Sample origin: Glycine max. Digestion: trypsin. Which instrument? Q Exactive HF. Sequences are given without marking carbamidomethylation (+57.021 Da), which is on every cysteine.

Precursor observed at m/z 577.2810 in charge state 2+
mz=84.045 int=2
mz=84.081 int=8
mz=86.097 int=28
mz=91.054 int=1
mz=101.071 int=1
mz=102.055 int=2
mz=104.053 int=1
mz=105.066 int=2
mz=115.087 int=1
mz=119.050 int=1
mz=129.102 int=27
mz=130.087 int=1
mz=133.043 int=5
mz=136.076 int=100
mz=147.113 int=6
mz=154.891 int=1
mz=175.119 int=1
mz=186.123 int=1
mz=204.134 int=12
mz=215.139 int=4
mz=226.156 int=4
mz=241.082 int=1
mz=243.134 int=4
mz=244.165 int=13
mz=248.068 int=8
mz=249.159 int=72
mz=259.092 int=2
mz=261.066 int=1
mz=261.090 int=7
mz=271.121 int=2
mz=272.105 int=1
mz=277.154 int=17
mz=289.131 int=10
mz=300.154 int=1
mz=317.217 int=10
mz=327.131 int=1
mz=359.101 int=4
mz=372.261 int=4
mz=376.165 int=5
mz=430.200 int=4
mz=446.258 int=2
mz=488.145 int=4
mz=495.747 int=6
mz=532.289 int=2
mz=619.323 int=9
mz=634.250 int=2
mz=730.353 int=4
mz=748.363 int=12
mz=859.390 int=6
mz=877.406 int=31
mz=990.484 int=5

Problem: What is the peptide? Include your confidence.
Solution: YLEESCKPK (very strong)

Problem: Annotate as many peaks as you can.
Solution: 84.045 is immonium E-H2O; 84.081 is immonium K-NH3; 86.097 is immonium L/I; 102.055 is immonium E; 129.102 is y1-H2O+; 130.087 is y1-NH3+; 133.043 is immonium C(cam); 136.076 is immonium Y; 147.113 is y1+; 215.139 is int(LE-CO); 226.156 is y2-H2O+; 241.082 is int(EE-H2O); 243.134 is int(LE); 244.165 is y2+; 248.068 is int(SC); 249.159 is a2+; 259.092 is int(EE); 277.154 is b2+; 289.131 is int(CK); 372.261 is y3+; 376.165 is int(SCK); 430.200 is y7-H2O++; 495.747 is y8++; 532.289 is y4+; 619.323 is y5+; 730.353 is y6-H2O+; 748.363 is y6+; 859.390 is y7-H2O+; 877.406 is y7+; 990.484 is y8+

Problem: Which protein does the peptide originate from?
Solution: Cytochrome b-c1 complex subunit 6 (GLYMA_15G050500, A0A0R0FX70), residues 20 to 28; number of other genes with the same peptide: 2.

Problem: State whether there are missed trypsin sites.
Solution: Missed sites: 0.

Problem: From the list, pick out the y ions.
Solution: y1, y2, y3, y4, y5, y6, y7 and y8.